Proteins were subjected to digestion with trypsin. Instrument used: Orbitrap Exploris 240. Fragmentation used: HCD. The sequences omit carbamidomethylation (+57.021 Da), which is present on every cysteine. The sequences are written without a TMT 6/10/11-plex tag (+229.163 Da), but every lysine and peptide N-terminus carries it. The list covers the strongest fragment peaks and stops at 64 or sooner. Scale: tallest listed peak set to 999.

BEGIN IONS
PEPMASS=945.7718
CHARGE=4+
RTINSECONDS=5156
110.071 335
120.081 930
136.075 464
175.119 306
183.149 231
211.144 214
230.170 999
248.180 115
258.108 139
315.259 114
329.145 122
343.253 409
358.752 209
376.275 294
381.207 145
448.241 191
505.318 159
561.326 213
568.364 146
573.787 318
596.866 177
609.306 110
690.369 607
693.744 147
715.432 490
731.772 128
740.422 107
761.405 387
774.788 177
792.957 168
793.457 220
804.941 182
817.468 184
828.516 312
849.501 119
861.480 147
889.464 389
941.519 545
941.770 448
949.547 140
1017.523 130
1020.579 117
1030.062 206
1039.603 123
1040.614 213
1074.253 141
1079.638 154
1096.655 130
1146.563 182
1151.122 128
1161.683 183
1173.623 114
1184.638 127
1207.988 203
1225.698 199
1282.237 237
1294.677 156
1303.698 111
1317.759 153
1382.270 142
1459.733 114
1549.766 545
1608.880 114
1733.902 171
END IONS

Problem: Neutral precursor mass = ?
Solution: 3779.058 Da = 4 × (m/z − 1.00728).

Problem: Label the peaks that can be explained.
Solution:
y1	175.119
y4++	358.752
y7	1079.638
y8++	596.866
y11++	740.422
y12	1608.880
y12++	804.941
y13++	861.480
y14+++	693.744
y15++	1096.655
y17++	1225.698
y17+++	817.468
y18++	1282.237
y19++	1317.759
y20++	1382.270
b2	448.241
b3	561.326
b4	690.369
b5	761.405
b6	889.464
b7	1017.523
b8	1146.563
b11	1459.733
b14++	1030.062
b16++	1151.122
b19++	1294.677
y5-NH3	828.516
p-NH3++++	941.519
QE internal	258.108
EAQ internal	329.145
Y immonium	136.075
cleaved tag	230.170
p-NH3++++ 13C	941.770

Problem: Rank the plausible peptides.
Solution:
1) SMLEAQQEALEELKLESAELYAEAIKR (0.99)

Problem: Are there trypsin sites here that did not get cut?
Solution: 2 (after K14 and K26).